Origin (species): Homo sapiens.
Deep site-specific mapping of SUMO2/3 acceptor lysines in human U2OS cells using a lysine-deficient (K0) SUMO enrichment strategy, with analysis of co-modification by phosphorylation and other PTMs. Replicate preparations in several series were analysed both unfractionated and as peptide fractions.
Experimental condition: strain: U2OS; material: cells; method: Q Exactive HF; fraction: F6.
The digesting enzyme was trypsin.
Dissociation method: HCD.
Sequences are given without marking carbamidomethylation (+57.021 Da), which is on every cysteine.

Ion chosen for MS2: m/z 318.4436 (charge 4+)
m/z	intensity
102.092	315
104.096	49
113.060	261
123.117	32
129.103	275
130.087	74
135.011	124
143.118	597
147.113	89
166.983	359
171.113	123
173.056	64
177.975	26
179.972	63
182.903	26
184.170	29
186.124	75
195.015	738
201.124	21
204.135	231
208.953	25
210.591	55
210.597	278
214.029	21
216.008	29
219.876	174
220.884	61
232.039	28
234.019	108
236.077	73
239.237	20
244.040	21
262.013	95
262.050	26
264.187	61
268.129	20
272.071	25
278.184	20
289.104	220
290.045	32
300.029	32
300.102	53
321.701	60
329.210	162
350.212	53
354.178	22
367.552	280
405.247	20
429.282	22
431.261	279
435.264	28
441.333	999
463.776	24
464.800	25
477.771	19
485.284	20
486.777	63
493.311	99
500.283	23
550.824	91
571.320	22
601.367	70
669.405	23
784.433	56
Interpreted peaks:
y1-H2O: 129.103
y1-NH3: 130.087
a2: 143.118
y1: 147.113
b2: 171.113
y2-H2O: 186.124
y2: 204.135
b3-H2O: 268.129
y11+++: 329.210
y12+++: 367.552
y13+++: 405.247
y9++: 429.282
y5: 431.261
y10++: 464.800
b11++: 477.771
y11++: 493.311
y12++: 550.824
y7: 601.367
Best hit: GLDGAKKAVGGLGK, probability 0.99
PTMs: none
Elemental formula: C55H99N17O17
Matched intensity: 34%
Cleavages seen: 10 of 13
Species: Homo sapiens
Stretches of unproven order: A8-V9